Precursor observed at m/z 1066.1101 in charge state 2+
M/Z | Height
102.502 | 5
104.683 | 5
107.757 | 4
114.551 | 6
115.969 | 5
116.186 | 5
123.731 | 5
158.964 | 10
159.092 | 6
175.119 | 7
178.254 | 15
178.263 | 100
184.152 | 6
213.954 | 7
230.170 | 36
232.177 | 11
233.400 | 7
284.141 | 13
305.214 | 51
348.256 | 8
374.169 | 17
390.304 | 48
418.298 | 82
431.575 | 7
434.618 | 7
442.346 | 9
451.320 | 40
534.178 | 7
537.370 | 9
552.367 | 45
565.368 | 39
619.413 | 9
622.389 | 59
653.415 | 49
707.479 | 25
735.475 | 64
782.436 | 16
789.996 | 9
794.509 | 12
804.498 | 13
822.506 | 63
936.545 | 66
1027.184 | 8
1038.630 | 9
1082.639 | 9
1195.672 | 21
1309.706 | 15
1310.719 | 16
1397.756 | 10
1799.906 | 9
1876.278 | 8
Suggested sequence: [TMTpro]-LFGLSPFEPWTTK[TMTpro]
Confidence: 99%
Molecular formula: C91[13C]14H157N17[15N]4O25
Theoretical neutral mass: 2130.2011 Da
Mass error: +2.2 ppm
Explained intensity: 68%
Backbone bonds with an ion: 9 of 12
Source protein: NADH dehydrogenase [ubiquinone] 1 alpha subcomplex subunit 9, mitochondrial (Ndufa9, Q9DC69)
Measured neutral mass: 2130.206 Da
Stretches of unproven order: P6-E8, P9-W10
Peak identities:
451.320: y1
552.367: y2
653.415: y3
936.545: y5
1309.706: y8
418.298: b1
565.368: b2
622.389: b3
735.475: b4
822.506: b5
1195.672: b8
804.498: b5-H2O
390.304: a1
537.370: a2
707.479: a4
794.509: a5
284.141: internal PW
374.169: internal PFE
159.092: imm W
305.214: intact tag
1310.719: y8 13C

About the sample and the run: Sample origin: Mus musculus. Recorded for this sample: material: heart. Proteins were subjected to digestion with trypsin. The measurements used Orbitrap Fusion Lumos as the mass spectrometer and HCD for fragmentation.